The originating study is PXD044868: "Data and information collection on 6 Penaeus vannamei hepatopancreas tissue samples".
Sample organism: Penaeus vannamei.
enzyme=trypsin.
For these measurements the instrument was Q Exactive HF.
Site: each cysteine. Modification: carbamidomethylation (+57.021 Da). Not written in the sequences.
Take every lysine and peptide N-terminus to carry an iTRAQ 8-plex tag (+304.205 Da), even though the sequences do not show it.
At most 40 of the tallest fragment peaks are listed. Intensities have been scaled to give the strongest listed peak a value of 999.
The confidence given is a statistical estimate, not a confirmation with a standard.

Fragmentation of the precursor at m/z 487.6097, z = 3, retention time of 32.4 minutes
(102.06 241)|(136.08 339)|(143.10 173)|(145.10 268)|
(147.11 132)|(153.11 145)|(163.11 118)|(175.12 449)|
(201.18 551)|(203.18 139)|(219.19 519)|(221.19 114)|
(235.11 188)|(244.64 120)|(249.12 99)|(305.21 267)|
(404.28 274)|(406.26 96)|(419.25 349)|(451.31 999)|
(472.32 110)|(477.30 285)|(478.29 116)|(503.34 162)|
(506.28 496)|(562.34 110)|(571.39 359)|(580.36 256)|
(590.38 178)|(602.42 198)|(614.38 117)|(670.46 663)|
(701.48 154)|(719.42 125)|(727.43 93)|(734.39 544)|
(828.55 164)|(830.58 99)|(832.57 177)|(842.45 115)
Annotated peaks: [(451.31, "y(1)"), (734.39, "b(4)"), (506.28, "b(2)"), (419.25, "b(1)"), (305.21, "whole tag"), (580.36, "y(2)"), (102.06, "E immonium"), (478.29, "a(2)"), (842.45, "y(4)"), (562.34, "y(2)-18"), (727.43, "y(3)")]
Proposed peptide: NSLDFEK
Confidence in the match: confident
Lower-ranked matches: nothing close
Modifications: only the fixed ones
Bond coverage: 6 of 6
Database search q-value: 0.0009
Protein: Putative cadherin-23 (C7M84_001322, A0A423TU43)
Organism: Penaeus vannamei
Neutral mass: 1459.807 Da
Order taken from the database: none